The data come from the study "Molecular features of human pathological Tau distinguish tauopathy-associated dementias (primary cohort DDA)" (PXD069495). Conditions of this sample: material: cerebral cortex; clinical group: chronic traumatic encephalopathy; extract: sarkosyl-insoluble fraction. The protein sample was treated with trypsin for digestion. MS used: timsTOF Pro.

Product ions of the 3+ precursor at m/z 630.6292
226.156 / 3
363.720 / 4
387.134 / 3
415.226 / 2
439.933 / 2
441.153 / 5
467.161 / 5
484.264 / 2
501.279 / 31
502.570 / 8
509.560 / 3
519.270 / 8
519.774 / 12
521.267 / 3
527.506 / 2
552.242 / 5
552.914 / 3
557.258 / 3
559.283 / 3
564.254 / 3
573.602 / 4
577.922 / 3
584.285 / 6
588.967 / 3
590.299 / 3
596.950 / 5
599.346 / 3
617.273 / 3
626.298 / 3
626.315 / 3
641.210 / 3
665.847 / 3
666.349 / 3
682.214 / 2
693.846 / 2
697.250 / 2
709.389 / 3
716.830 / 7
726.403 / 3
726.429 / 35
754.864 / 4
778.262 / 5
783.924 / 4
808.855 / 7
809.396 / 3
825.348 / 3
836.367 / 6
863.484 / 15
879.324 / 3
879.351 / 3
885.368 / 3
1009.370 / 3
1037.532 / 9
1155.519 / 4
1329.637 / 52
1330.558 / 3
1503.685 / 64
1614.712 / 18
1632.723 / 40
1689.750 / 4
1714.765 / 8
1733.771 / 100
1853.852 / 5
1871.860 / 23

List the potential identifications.
GVTEC(pam)YEC(pam)HPKPTQR [0.99]

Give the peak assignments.
501.279 = y4, 726.429 = y6, 363.720 = y6++, 863.484 = y7, 1037.532 = y8, 519.270 = y8++, 1329.637 = y10, 1503.685 = y11, 1632.723 = y12, 1733.771 = y13, 1614.712 = y12-H2O, 1009.370 = b8-H2O, 226.156 = PK internal, 441.153 = EC(pam)H internal, 467.161 = EC(pam)Y internal, 641.210 = C(pam)YEC(pam) internal

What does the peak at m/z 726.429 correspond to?
m/z 726.429 corresponds to y6, i.e. the last 6 residues (PKPTQR), charge 1+.

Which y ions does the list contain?
y4, y6, y7, y8, y10, y11, y12 and y13.